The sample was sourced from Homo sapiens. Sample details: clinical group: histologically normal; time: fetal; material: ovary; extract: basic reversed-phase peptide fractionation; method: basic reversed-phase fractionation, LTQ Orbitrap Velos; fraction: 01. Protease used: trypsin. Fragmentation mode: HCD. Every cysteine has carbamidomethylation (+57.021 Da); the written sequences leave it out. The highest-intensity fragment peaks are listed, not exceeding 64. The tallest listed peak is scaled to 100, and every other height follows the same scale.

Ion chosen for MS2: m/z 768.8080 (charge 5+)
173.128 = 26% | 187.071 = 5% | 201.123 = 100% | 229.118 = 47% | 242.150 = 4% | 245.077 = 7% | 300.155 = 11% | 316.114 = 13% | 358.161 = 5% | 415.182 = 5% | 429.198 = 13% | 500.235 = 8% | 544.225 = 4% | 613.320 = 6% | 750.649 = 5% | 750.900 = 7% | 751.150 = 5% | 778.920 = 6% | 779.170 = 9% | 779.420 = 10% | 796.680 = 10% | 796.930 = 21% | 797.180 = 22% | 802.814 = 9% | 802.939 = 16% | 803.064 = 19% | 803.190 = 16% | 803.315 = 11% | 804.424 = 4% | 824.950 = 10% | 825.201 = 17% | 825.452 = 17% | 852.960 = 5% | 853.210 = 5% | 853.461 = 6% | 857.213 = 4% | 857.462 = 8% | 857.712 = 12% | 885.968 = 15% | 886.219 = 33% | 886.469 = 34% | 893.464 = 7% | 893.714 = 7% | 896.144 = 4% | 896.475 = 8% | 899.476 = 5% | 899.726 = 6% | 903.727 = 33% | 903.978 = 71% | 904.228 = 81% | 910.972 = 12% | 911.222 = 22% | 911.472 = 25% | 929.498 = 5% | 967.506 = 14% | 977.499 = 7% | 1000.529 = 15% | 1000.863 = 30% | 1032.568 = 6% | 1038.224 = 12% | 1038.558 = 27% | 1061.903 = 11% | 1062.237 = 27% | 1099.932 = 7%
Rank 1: DLADELALVDVIEDKLKGEMMDLQHGSLFLRTPK
P(correct): 0.90
Also possible: none close
Mods: none; Calculated monoisotopic mass: 3838.9849 Da; Mass error: +4.9 ppm; Source protein: L-lactate dehydrogenase A chain (LDHA, P00338); Organism: Homo sapiens; Order not shown by the fragments: D1-L2, D10-V11, I12-K34
Annotation: 201.123 -> a2, 229.118 -> b2, 1000.863 -> y26^3 13C, 1062.237 -> y28^3 13C, 1038.558 -> y27^3 13C, 1000.529 -> y26^3, 967.506 -> y25^3, 429.198 -> int LADE, 316.114 -> int ADE, 1038.224 -> y27^3, 1061.903 -> y28^3, 300.155 -> b3, 896.475 -> y23^3 13C, 358.161 -> int DEL, 415.182 -> b4, 896.144 -> y23^3, 544.225 -> b5